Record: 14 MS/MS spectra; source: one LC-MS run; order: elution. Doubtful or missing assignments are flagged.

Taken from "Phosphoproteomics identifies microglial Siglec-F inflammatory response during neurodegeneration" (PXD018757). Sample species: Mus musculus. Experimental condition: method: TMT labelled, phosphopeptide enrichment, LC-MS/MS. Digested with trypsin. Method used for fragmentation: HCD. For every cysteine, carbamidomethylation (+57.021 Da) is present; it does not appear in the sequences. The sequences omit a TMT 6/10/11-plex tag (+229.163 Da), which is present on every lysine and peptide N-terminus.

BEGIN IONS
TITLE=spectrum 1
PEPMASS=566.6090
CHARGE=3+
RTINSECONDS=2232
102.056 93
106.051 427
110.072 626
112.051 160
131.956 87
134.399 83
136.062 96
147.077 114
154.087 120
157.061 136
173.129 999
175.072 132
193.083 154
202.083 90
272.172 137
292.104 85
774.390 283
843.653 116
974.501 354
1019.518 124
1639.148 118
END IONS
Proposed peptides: not identified
Measured neutral mass: 1696.805 Da

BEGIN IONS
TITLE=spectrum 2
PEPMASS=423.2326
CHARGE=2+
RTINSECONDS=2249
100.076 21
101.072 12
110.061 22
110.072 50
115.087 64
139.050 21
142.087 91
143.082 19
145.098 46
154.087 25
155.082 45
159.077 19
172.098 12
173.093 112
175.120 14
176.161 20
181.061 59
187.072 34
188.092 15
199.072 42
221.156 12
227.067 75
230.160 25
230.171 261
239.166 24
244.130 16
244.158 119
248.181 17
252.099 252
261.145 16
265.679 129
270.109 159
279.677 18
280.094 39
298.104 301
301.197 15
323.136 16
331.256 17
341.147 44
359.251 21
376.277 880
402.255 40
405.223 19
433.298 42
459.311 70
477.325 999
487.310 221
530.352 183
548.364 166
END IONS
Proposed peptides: no peptide assigned
Measured neutral mass: 844.451 Da

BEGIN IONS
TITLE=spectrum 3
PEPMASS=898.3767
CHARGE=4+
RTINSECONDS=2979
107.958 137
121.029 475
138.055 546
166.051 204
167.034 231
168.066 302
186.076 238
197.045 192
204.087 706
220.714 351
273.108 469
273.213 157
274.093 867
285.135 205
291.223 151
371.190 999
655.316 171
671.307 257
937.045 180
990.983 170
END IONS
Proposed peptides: none found
Measured neutral mass: 3589.478 Da

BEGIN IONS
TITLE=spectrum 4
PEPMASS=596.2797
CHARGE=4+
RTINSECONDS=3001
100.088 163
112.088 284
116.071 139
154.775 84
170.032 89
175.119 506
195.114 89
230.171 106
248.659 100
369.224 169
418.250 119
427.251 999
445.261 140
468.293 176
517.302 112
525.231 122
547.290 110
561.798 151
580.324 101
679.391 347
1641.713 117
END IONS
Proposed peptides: none found
Measured neutral mass: 2381.090 Da

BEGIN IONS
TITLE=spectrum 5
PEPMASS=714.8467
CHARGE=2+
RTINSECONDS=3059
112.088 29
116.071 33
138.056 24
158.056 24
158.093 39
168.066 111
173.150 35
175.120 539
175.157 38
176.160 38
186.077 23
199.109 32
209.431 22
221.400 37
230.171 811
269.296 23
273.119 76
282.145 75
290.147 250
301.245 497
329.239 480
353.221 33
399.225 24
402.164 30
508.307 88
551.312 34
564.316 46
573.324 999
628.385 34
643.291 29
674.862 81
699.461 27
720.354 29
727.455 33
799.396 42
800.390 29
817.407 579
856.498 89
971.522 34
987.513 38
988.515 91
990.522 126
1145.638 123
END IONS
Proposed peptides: none found
Measured neutral mass: 1427.679 Da

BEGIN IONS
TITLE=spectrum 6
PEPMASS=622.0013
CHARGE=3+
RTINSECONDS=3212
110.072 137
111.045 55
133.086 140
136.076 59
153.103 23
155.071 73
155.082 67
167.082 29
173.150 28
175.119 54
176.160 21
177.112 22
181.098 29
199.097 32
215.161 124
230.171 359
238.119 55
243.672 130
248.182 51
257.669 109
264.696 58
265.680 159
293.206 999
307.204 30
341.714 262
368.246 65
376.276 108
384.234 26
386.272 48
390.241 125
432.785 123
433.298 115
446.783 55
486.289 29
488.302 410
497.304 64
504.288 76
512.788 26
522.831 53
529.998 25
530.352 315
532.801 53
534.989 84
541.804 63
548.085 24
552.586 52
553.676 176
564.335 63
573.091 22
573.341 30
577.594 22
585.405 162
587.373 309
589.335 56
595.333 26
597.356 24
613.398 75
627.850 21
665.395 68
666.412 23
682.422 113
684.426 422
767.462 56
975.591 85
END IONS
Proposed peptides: unknown
Measured neutral mass: 1862.982 Da

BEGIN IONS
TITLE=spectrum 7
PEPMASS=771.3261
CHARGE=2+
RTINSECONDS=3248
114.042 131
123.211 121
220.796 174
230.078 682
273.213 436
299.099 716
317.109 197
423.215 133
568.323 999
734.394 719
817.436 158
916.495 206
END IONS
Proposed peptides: {"T[Phospho]M[Oxidation]S[Phospho]TGQEARR": "speculative, 25%", "TM[Oxidation]S[Phospho]T[Phospho]GQEARR": "speculative, 15%", "T[Phospho]M[Oxidation]ST[Phospho]GQEARR": "speculative, 15%"}
Positional isomers that this scan does not fully resolve.
Measured neutral mass: 1540.638 Da
Assigned peaks under the best match: y7+ = 817.436

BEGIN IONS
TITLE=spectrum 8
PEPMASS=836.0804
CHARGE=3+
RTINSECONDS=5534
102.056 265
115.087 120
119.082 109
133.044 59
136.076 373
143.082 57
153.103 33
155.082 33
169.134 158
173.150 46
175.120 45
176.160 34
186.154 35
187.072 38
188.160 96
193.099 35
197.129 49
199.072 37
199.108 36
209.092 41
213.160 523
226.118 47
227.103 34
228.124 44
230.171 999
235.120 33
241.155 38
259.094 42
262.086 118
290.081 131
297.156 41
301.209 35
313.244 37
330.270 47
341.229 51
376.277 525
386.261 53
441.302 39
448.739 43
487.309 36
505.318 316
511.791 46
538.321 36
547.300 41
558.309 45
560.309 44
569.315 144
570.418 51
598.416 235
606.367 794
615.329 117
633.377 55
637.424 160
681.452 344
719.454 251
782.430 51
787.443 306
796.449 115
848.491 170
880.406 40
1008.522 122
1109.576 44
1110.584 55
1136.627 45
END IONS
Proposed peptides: none found
Measured neutral mass: 2505.219 Da

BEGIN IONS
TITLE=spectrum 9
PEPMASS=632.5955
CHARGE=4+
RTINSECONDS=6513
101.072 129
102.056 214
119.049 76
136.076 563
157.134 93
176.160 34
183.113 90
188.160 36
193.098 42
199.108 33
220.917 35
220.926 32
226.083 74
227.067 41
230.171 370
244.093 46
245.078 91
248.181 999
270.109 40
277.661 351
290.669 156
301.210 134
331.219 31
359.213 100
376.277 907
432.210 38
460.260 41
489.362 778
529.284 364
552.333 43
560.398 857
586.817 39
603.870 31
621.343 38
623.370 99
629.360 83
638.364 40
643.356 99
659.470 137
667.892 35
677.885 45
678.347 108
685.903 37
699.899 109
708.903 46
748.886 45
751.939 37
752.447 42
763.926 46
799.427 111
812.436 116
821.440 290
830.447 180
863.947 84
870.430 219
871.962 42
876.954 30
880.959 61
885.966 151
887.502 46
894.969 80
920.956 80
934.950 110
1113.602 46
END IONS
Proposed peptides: unassigned
Measured neutral mass: 2526.353 Da

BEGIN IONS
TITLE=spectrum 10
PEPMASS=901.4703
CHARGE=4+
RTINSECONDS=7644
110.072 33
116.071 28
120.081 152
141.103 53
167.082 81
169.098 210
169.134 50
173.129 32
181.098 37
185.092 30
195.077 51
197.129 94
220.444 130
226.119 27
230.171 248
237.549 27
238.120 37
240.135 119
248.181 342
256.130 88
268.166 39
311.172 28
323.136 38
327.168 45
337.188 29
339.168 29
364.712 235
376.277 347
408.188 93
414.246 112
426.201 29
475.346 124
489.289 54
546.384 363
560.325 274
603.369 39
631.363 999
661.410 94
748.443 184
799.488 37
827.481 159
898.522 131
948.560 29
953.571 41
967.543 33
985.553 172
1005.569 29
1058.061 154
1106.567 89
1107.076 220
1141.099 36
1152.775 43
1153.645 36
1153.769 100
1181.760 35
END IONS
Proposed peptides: no reliable match
Measured neutral mass: 3601.852 Da

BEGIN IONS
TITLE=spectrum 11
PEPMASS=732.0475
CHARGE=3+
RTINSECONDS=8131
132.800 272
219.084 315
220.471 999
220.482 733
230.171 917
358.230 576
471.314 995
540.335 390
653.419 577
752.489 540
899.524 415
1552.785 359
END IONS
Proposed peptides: unassigned
Measured neutral mass: 2193.121 Da

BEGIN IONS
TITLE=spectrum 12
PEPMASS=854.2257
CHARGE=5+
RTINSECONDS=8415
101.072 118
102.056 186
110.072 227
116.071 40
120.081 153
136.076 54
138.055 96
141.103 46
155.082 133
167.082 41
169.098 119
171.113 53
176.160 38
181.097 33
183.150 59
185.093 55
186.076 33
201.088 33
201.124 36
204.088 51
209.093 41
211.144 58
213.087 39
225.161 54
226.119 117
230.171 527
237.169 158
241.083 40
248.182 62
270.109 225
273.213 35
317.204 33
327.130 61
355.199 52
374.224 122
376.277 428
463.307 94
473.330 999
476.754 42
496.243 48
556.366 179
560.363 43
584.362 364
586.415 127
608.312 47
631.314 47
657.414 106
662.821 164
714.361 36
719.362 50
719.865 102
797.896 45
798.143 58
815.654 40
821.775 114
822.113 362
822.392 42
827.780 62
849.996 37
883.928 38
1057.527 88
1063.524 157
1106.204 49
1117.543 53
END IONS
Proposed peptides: not identified
Measured neutral mass: 4266.092 Da

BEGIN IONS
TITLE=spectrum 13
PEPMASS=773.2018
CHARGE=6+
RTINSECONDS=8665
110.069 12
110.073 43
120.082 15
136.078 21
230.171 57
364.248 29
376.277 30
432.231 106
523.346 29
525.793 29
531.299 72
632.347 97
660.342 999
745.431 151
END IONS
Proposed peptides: unknown
Measured neutral mass: 4633.167 Da

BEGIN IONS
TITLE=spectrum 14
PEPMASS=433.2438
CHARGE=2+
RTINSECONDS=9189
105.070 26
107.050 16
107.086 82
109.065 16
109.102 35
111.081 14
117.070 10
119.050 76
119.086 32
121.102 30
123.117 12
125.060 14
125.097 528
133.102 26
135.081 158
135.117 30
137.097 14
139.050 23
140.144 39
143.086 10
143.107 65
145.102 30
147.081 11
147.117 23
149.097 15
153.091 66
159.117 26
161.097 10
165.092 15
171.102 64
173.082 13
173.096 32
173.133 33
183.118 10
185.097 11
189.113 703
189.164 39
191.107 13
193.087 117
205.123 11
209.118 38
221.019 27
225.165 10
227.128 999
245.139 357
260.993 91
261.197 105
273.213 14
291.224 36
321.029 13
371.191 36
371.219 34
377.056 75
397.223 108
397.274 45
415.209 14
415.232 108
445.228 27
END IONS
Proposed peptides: unknown
Measured neutral mass: 864.473 Da